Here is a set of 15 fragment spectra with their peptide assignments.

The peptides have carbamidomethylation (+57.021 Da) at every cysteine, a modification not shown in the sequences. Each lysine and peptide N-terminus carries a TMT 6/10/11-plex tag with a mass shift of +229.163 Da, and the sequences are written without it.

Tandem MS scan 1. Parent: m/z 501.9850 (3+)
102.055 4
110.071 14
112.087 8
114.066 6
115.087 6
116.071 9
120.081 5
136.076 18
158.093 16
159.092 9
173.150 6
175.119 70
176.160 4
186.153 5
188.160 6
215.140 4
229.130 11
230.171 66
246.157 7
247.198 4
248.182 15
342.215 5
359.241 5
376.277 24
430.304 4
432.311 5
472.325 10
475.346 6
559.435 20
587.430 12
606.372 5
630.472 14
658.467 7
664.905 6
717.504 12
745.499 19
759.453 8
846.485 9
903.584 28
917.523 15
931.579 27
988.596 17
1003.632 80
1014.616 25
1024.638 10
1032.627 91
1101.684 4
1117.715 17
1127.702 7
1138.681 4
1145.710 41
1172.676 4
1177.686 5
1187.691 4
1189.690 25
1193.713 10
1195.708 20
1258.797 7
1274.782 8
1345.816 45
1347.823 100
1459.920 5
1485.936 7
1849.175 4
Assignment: KASWTLLAR
Probability correct: 0.99
PTMs: only the fixed ones
Bonds covered: 8 of 8
Matched peaks:
1032.627 b5
175.119 y1
230.171 whole tag
1145.710 b6
903.584 a4
931.579 b4
1014.616 b5-H2O
559.435 a1
745.499 b3
1117.715 a6
158.093 y1-NH3
917.523 y8
630.472 a2
587.430 b1
717.504 a3
229.130 y2-NH3
472.325 y4
846.485 y7
159.092 immonium W
112.087 immonium R-NH3
759.453 y6
658.467 b2
1258.797 b7
246.157 y2
1127.702 b6-H2O
342.215 y3-NH3
359.241 y3
215.140 int(TL)

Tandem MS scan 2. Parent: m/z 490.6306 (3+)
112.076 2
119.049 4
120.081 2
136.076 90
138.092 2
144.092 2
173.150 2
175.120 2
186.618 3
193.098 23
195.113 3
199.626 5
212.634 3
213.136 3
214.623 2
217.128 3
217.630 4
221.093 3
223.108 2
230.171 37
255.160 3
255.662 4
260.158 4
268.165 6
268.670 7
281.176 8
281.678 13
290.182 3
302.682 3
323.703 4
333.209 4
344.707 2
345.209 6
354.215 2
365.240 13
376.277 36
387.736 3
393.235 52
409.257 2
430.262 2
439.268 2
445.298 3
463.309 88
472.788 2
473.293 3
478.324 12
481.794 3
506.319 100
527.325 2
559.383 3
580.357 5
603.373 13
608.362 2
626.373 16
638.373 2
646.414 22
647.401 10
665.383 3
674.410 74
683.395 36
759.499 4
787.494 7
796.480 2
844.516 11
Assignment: YLPALGYSK
Probability correct: 0.99
PTMs: only the fixed ones
Bonds covered: 8 of 8
Matched peaks:
506.319 b2
136.076 immonium Y
463.309 y2
674.410 b4
393.235 b1
230.171 whole tag
683.395 y4
376.277 y1
193.098 int(GY-CO)
646.414 a4
626.373 y3
365.240 a1
603.373 b3
478.324 a2
844.516 b6
787.494 b5
759.499 a5
445.298 y2-H2O
665.383 y4-H2O
221.093 int(GY)
608.362 y3-H2O
796.480 y5

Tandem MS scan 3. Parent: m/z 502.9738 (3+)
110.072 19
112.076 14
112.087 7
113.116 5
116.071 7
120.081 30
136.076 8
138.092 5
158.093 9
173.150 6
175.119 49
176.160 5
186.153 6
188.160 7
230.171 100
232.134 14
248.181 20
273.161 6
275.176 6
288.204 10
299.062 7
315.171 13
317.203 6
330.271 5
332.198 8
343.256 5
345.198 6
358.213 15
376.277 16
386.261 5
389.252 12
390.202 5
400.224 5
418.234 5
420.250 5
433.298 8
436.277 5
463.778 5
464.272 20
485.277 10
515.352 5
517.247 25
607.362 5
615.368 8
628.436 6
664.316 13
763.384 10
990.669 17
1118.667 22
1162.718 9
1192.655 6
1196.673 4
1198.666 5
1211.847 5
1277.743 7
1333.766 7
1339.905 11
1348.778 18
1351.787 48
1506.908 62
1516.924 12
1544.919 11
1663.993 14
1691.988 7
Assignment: DGDFVVLKR
Probability correct: 0.98
PTMs: only the fixed ones
Bonds covered: 5 of 8
Matched peaks:
230.171 whole tag
1506.908 precursor
175.119 y1
120.081 immonium F
517.247 b3
990.669 y6
664.316 b4
763.384 b5
1162.718 y8
158.093 y1-NH3
112.087 immonium R-NH3
317.203 a1
345.198 b1
628.436 y3-NH3
515.352 y2-NH3

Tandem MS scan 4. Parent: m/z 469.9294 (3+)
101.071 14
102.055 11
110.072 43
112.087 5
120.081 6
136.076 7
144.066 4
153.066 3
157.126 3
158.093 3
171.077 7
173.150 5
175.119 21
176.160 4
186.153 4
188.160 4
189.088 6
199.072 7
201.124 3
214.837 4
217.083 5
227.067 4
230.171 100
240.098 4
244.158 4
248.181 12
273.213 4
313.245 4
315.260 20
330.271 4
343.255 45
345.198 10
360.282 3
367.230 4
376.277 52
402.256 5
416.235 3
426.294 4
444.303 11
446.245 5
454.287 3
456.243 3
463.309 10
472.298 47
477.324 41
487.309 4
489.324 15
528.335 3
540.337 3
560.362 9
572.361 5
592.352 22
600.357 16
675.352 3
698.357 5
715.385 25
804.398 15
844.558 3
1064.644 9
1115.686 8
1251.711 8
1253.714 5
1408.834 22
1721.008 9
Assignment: IEQDTDTK
Probability correct: 0.99
PTMs: only the fixed ones
Bonds covered: 7 of 7
Matched peaks:
230.171 whole tag
376.277 y1
472.298 b2
343.255 b1
477.324 y2
715.385 b4
592.352 y3
315.260 a1
600.357 b3
101.071 immonium Q
102.055 immonium E
444.303 a2
572.361 a3
698.357 b4-NH3
454.287 b2-H2O

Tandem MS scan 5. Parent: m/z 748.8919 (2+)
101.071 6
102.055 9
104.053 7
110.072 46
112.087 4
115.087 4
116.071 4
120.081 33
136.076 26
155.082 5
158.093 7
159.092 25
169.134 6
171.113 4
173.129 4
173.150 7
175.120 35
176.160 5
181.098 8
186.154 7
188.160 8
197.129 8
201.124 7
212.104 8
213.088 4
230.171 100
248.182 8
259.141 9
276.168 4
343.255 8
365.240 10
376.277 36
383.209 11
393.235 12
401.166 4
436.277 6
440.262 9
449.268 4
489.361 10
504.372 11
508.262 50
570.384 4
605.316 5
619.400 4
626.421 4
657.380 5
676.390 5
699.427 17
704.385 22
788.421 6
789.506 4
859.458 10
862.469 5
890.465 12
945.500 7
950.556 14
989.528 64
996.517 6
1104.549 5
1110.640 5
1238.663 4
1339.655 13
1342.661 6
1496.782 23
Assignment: YDPVWMTVTR
Probability correct: 0.99
PTMs: only the fixed ones
Bonds covered: 7 of 9
Matched peaks:
230.171 whole tag
989.528 y8
508.262 b2
175.120 y1
136.076 immonium Y
159.092 immonium W
1496.782 precursor
704.385 b4
393.235 b1
890.465 b5
383.209 int(PVW)
365.240 a1
259.141 y2-NH3
158.093 y1-NH3
104.053 immonium M
1104.549 y9
676.390 a4
862.469 a5
605.316 b3
112.087 immonium R-NH3
276.168 y2

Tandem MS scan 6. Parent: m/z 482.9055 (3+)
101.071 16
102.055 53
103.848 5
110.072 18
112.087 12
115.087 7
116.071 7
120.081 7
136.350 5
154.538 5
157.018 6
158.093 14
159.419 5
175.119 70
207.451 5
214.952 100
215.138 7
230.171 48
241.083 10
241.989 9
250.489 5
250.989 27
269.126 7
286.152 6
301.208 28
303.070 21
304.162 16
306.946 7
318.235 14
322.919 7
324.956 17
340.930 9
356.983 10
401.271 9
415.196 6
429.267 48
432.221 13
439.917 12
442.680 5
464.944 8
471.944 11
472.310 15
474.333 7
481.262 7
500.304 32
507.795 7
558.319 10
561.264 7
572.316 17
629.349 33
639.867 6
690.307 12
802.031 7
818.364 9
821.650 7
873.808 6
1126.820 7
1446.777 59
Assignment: AQAEQEEQER
Probability correct: 0.99
PTMs: only the fixed ones
Bonds covered: 9 of 9
Matched peaks:
175.119 y1
102.055 immonium E
429.267 b2
230.171 whole tag
629.349 b4
500.304 b3
301.208 b1
304.162 y2
101.071 immonium Q
472.310 a3
158.093 y1-NH3
432.221 y3
690.307 y5
112.087 immonium R-NH3
401.271 a2
818.364 y6
561.264 y4
286.152 y2-H2O
415.196 y3-NH3

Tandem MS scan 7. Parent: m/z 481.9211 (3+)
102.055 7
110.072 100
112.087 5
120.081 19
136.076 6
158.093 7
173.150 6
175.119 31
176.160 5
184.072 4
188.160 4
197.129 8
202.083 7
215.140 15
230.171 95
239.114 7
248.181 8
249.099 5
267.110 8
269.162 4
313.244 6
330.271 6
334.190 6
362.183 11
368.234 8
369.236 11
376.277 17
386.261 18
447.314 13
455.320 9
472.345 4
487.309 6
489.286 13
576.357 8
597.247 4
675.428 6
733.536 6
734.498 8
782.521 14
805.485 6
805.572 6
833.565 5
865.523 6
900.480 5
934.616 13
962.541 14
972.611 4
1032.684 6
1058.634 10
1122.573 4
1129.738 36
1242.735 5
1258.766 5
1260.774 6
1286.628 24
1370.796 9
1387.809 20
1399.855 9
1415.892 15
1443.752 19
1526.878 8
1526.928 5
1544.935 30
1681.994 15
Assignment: MKEDCFR
Probability correct: 0.90
PTMs: only the fixed ones
Bonds covered: 4 of 6
Matched peaks:
230.171 whole tag
175.119 y1
1443.752 precursor
120.081 immonium F
962.541 b4
102.055 immonium E
158.093 y1-NH3
112.087 immonium R-NH3
1122.573 b5
597.247 y4

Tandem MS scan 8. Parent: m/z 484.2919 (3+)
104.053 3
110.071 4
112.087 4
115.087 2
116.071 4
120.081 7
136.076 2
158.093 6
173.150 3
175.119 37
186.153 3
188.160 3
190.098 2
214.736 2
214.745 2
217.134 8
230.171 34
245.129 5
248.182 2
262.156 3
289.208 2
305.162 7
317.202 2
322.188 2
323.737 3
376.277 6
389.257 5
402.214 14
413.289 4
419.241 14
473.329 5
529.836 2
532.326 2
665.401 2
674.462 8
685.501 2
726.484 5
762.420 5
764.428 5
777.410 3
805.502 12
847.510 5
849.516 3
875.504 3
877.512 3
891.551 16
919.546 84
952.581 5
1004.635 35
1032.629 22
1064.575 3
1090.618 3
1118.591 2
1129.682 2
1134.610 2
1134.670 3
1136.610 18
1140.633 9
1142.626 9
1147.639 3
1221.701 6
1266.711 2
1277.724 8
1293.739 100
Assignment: SKMNIPFR
Probability correct: 0.99
PTMs: only the fixed ones
Bonds covered: 7 of 7
Matched peaks:
919.546 b4
175.119 y1
1004.635 a5
230.171 whole tag
1032.629 b5
891.551 a4
402.214 y3-NH3
419.241 y3
805.502 b3
674.462 b2
305.162 y2-NH3
120.081 immonium F
158.093 y1-NH3
112.087 immonium R-NH3
777.410 y6
104.053 immonium M
1134.670 y7
532.326 y4
317.202 b1
1129.682 b6
289.208 a1
322.188 y2

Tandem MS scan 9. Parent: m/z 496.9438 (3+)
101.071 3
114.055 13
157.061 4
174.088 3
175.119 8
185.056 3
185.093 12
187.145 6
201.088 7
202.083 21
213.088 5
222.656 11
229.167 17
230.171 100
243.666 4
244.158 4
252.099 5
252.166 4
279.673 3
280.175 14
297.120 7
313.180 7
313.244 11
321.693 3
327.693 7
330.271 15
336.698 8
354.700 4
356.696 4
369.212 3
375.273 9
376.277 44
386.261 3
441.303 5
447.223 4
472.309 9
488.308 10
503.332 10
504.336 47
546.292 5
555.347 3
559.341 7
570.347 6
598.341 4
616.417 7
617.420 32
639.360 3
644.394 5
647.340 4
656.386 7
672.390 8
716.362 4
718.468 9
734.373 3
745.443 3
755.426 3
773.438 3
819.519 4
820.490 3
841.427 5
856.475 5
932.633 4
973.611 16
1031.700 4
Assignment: CGVTSVPDIRR
Probability correct: 0.90
PTMs: only the fixed ones
Bonds covered: 7 of 10
Matched peaks:
230.171 whole tag
222.656 y3^2
175.119 y1
656.386 y5
546.292 b3
647.340 b4
447.223 b2
716.362 b5-H2O
639.360 y5-NH3
734.373 b5

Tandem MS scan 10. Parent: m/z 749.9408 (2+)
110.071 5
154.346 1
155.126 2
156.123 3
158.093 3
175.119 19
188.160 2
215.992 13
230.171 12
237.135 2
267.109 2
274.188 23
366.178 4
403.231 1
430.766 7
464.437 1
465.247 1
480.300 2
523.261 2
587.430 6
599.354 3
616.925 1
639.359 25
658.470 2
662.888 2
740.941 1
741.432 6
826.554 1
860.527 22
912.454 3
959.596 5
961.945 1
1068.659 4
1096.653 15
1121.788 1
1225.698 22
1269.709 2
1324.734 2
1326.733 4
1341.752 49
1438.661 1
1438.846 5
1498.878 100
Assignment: KASDVHEVR
Probability correct: 0.99
PTMs: only the fixed ones
Bonds covered: 7 of 8
Matched peaks:
1498.878 precursor
639.359 y5
274.188 y2
860.527 b4
1225.698 b7
175.119 y1
1096.653 b6
230.171 whole tag
430.766 b4^2
741.432 precursor-NH3^2
587.430 b1
110.071 immonium H
959.596 b5
1068.659 a6
366.178 int(VHE)
912.454 y8
158.093 y1-NH3
267.109 int(HE)
480.300 b5^2
662.888 b8^2
523.261 y4-NH3
237.135 int(VH)
658.470 b2
403.231 y3
465.247 int(VHEV)
740.941 precursor-H2O^2

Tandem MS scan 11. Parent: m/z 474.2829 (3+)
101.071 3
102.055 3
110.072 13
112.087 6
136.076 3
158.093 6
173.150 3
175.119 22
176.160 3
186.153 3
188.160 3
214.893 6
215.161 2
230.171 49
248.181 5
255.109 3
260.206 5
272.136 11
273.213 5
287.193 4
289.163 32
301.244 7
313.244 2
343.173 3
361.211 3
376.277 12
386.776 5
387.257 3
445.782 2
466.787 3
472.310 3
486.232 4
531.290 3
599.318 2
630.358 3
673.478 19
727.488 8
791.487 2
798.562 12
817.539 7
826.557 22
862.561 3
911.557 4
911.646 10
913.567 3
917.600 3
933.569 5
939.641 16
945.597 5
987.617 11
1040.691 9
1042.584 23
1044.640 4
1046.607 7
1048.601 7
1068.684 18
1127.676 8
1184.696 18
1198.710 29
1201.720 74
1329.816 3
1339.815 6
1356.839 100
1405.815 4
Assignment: GM(+15.99)KVIENR
Probability correct: 0.90
PTMs: oxidation on M2
Bonds covered: 6 of 7
Matched peaks:
230.171 whole tag
289.163 y2
175.119 y1
826.557 b4-CH4SO
1068.684 b6-CH4SO
939.641 b5-CH4SO
987.617 y6
272.136 y2-NH3
727.488 b3-CH4SO
112.087 immonium R-NH3
158.093 y1-NH3
287.193 b1
102.055 immonium E
630.358 y5
531.290 y4
791.487 b3
445.782 b4^2

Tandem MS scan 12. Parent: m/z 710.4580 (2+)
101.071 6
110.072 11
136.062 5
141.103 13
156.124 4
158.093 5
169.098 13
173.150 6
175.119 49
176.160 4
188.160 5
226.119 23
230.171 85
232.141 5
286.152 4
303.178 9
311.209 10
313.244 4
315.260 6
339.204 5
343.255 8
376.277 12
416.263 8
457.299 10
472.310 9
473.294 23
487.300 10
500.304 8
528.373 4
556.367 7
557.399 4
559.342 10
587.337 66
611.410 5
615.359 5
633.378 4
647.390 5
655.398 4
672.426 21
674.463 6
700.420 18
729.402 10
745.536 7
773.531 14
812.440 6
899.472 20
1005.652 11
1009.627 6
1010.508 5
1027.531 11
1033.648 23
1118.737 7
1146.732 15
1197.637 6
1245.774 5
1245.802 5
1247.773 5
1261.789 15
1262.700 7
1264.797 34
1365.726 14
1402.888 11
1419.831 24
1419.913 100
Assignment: SKVPYIVR
Probability correct: 0.90
PTMs: only the fixed ones
Bonds covered: 5 of 7
Matched peaks:
1419.913 precursor
230.171 whole tag
175.119 y1
1033.648 b5
1146.732 b6
773.531 b3
1005.652 a5
1118.737 a6
745.536 a3
674.463 b2
647.390 y5
158.093 y1-NH3
1245.802 b7

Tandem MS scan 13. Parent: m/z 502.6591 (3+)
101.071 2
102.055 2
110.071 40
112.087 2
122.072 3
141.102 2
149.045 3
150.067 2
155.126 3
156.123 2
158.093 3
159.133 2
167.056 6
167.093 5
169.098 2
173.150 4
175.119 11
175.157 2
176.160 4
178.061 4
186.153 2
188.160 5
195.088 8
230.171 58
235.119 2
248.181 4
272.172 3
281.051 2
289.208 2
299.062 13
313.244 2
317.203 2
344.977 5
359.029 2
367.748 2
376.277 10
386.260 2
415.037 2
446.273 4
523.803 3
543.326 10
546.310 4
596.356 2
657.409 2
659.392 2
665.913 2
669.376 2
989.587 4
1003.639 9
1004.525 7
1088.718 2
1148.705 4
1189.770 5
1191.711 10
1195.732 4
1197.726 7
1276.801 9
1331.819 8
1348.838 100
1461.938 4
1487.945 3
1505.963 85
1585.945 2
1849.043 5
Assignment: STQLNKK
Probability correct: 0.90
PTMs: only the fixed ones
Bonds covered: 5 of 6
Matched peaks:
1505.963 precursor
230.171 whole tag
376.277 y1
1189.770 y6
546.310 b3
101.071 immonium Q
317.203 b1
659.392 b4
289.208 a1
1088.718 y5

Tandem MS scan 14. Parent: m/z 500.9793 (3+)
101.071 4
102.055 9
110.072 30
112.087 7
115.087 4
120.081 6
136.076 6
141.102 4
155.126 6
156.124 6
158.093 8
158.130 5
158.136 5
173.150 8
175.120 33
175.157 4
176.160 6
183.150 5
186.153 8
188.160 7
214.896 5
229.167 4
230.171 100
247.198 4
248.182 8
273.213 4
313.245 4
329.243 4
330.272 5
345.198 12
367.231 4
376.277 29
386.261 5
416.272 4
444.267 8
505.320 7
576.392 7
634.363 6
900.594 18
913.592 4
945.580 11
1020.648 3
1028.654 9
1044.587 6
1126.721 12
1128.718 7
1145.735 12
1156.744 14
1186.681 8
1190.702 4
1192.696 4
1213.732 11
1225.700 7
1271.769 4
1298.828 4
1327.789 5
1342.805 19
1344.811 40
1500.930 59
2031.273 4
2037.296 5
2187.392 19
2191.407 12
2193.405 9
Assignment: DVVKQQGLR
Probability correct: 0.99
PTMs: only the fixed ones
Bonds covered: 6 of 8
Matched peaks:
230.171 whole tag
1500.930 precursor
175.120 y1
900.594 b4
1156.744 y8
345.198 b1
1213.732 b7
1028.654 b5
158.093 y1-NH3
444.267 b2
112.087 immonium R-NH3
101.071 immonium Q
416.272 a2

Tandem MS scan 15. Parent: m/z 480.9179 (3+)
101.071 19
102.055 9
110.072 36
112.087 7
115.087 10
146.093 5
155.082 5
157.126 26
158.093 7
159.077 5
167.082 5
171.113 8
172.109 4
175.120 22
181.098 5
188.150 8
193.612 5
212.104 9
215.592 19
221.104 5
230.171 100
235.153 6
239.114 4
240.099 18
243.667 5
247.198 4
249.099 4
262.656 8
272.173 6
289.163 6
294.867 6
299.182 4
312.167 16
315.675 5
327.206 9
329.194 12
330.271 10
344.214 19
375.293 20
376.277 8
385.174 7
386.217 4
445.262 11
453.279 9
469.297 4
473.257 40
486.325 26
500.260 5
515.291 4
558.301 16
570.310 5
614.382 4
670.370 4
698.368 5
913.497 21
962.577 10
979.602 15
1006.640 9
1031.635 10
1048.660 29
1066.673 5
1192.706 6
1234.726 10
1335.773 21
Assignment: NEPQNATGAPGR
Probability correct: 0.99
PTMs: only the fixed ones
Bonds covered: 7 of 11
Matched peaks:
230.171 whole tag
473.257 b2
175.120 y1
101.071 immonium Q
344.214 b1
312.167 y3-NH3
558.301 y6
329.194 y3
445.262 a2
102.055 immonium E
158.093 y1-NH3
112.087 immonium R-NH3
698.368 b4
570.310 b3
670.370 a4

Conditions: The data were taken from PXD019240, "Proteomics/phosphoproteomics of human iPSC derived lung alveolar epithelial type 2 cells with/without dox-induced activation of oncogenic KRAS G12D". Organism(s): Homo sapiens. Digestion of the proteins employed trypsin. The measurements were made on Q Exactive HF-X. Fragment m/z values are singly charged equivalents where a charge could be assigned, and as recorded otherwise.